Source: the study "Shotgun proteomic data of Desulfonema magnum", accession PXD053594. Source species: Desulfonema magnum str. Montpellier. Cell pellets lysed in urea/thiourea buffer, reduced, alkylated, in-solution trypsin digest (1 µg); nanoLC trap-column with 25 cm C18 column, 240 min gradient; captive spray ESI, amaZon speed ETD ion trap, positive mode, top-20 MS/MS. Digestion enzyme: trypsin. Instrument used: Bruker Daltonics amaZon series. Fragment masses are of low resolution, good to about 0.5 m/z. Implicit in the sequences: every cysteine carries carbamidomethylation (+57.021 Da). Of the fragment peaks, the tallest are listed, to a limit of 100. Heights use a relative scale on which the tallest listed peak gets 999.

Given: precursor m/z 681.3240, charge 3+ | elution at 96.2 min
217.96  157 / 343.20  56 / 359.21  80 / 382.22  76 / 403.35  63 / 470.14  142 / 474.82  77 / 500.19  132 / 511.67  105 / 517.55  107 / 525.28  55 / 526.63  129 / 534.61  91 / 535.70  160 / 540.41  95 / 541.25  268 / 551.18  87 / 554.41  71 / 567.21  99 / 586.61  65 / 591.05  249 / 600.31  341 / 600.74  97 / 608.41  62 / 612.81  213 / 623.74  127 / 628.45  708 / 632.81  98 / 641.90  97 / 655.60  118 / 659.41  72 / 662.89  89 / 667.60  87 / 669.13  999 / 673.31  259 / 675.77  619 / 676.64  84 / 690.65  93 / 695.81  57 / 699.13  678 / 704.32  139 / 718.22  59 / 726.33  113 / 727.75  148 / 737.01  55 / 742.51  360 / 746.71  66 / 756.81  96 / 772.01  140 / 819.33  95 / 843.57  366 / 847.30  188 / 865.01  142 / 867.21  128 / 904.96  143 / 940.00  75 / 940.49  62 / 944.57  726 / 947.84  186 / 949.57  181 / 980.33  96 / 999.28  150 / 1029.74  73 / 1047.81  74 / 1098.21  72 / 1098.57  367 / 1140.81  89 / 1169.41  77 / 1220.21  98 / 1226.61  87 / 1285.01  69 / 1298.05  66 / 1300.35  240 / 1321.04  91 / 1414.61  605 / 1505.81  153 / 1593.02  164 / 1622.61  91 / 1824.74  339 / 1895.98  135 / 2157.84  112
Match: EAHAMGMVDGVTTNPSLIAK
How sure: 0.99
Modified residues: none; Calculated mass: 2040.9972 Da; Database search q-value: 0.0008; From protein: Probable transaldolase (tal, A0A975BLU4); Position in protein: 15-34; Species: Desulfonema magnum
Peak identities:
mz,ion
217.96,y2+
500.19,b10++
540.41,b5+
551.18,y11++
600.31,b12++
608.41,y12++
628.45,y6+
641.90,b13-H2O++
675.77,parent-H2O+++
699.13,b14-H2O++
742.51,y7+
756.81,b15++
843.57,y8+
944.57,y9+
999.28,b10+
1098.57,b11+
1300.35,b13+
1414.61,b14+
1824.74,b18+
1895.98,b19+